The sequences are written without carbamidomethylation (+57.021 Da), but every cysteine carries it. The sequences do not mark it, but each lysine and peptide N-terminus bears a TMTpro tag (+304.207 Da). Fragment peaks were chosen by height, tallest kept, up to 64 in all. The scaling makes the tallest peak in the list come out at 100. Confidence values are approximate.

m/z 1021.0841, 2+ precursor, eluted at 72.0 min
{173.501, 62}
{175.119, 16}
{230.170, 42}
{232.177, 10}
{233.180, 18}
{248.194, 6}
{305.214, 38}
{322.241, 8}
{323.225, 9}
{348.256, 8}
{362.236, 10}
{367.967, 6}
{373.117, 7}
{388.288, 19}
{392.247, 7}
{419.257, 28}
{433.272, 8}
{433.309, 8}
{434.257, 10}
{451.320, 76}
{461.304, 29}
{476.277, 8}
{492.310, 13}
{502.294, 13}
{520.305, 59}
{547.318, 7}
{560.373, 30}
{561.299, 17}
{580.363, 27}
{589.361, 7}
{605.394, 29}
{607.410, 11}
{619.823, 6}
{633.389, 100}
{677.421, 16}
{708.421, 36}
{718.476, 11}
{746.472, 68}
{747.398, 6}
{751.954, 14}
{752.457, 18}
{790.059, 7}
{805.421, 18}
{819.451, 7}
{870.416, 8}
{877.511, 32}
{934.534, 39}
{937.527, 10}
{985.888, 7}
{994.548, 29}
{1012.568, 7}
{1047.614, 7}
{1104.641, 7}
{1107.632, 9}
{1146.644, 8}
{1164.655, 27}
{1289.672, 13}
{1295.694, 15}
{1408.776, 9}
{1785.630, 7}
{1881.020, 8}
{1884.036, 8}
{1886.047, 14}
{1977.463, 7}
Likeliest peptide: NTLIMGLGTQGAEK [99%]
PTMs: only the fixed ones
Chemical formula: C76[13C]14H155N19[15N]4O27S
Monoisotopic mass: 2040.1535 Da
Explained intensity: 58%
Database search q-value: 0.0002
Protein match: E3 ubiquitin-protein ligase MIB1 (Mib1, D3ZUV2)
Location: 736-749
Taxon: Rattus norvegicus
Measured neutral mass: 2040.154 Da
Order not fixed by the main ion series: T9-Q10, G11-A12
Fragment matches:
{173.501, 62} [n/a]
{175.119, 16} [n/a]
{230.170, 42} [n/a]
{232.177, 10} [n/a]
{233.180, 18} [n/a]
{248.194, 6} [n/a]
{305.214, 38} [intact tag]
{322.241, 8} [n/a]
{323.225, 9} [n/a]
{348.256, 8} [n/a]
{362.236, 10} [n/a]
{367.967, 6} [n/a]
{373.117, 7} [n/a]
{388.288, 19} [n/a]
{392.247, 7} [n/a]
{419.257, 28} [b1]
{433.272, 8} [n/a]
{433.309, 8} [y1-H2O]
{434.257, 10} [n/a]
{451.320, 76} [y1]
{461.304, 29} [n/a]
{476.277, 8} [n/a]
{492.310, 13} [a2]
{502.294, 13} [b2-H2O]
{520.305, 59} [b2]
{547.318, 7} [n/a]
{560.373, 30} [n/a]
{561.299, 17} [n/a]
{580.363, 27} [y2]
{589.361, 7} [n/a]
{605.394, 29} [a3]
{607.410, 11} [n/a]
{619.823, 6} [n/a]
{633.389, 100} [b3]
{677.421, 16} [n/a]
{708.421, 36} [y4]
{718.476, 11} [a4]
{746.472, 68} [b4]
{747.398, 6} [n/a]
{751.954, 14} [n/a]
{752.457, 18} [n/a]
{790.059, 7} [n/a]
{805.421, 18} [n/a]
{819.451, 7} [y5-NH3]
{870.416, 8} [n/a]
{877.511, 32} [b5]
{934.534, 39} [b6]
{937.527, 10} [y6]
{985.888, 7} [n/a]
{994.548, 29} [y7]
{1012.568, 7} [precursor-NH3^2]
{1047.614, 7} [b7]
{1104.641, 7} [b8]
{1107.632, 9} [y8]
{1146.644, 8} [y9-H2O]
{1164.655, 27} [y9]
{1289.672, 13} [n/a]
{1295.694, 15} [y10]
{1408.776, 9} [y11]
{1785.630, 7} [n/a]
{1881.020, 8} [n/a]
{1884.036, 8} [n/a]
{1886.047, 14} [n/a]
{1977.463, 7} [n/a]

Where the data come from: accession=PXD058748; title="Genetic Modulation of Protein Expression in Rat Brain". The analysed material came from Rattus norvegicus. Proteins were digested with trypsin. Instrument: Orbitrap Fusion; fragmentation: HCD.